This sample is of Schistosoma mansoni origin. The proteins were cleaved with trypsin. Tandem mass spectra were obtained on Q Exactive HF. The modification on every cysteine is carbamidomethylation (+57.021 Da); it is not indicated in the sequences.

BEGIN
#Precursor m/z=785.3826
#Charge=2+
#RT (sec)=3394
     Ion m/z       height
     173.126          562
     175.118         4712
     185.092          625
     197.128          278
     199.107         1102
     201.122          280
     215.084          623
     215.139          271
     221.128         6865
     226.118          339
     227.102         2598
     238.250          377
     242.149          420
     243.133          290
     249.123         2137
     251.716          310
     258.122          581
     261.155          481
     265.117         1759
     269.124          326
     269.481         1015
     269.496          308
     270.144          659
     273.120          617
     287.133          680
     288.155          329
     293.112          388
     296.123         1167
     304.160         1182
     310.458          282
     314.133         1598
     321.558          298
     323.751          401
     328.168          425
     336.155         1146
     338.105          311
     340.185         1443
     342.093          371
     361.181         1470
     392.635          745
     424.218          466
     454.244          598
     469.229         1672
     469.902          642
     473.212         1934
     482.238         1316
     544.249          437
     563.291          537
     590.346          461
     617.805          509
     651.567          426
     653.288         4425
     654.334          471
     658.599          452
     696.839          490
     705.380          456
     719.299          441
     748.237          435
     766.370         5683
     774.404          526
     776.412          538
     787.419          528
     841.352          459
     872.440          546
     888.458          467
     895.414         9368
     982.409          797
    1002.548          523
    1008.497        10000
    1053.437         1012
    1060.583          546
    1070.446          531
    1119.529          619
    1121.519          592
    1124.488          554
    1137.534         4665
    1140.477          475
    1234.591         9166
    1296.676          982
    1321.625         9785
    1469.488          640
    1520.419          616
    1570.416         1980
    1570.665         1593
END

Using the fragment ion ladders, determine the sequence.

The precursor's neutral mass is 1568.751 Da, given m/z 785.3826 and charge 2+.

y fragments, read from the C-terminus, starting with one water and one proton (19.018):
y1 175.118: +156.100 = R
y2 304.160: +129.042 = E
y3 361.181: +57.021 = G
y5 653.288: +292.107 = a gap that could be E + Y
y6 766.370: +113.082 = L/I
y7 895.414: +129.044 = E
y8 1008.497: +113.083 = L/I
y9 1137.534: +129.037 = E
y10 1234.591: +97.057 = P
y11 1321.625: +87.034 = S
End of the y ladder to MH+: 248.13 = a gap that could be F + T

b series from the N-terminal end, starting value H+ (1.007):
b2 249.123: +248.116 = a gap that could be F + T
b3 336.155: +87.032 = S

From these steps alone: [gap 248.116]SPELEL[gap 292.107]GER. Read L as L or I.

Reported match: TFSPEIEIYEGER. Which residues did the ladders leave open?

248.116 = TF (calculated 248.116)
292.107 = YE (calculated 292.106)
Calculated mass 1568.736 Da; observed 1568.751 Da.

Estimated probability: 0.90
Explained peaks: 175.118 is y1, 185.092 is internal-SP, 199.107 is internal-PE-CO, 215.139 is internal-EI-CO, 221.128 is a2, 227.102 is internal-PE, 243.133 is internal-EI, 249.123 is b2, 265.117 is internal-YE-CO, 287.133 is y2-NH3, 293.112 is internal-YE, 296.123 is internal-SPE-H2O, 304.160 is y2, 314.133 is internal-SPE, 336.155 is b3, 340.185 is internal-PEI, 361.181 is y3, 469.229 is internal-PEIE, 617.805 is y10++, 653.288 is y5, 766.370 is y6, 895.414 is y7, 1008.497 is y8, 1119.529 is y9-H2O, 1137.534 is y9, 1234.591 is y10, 1321.625 is y11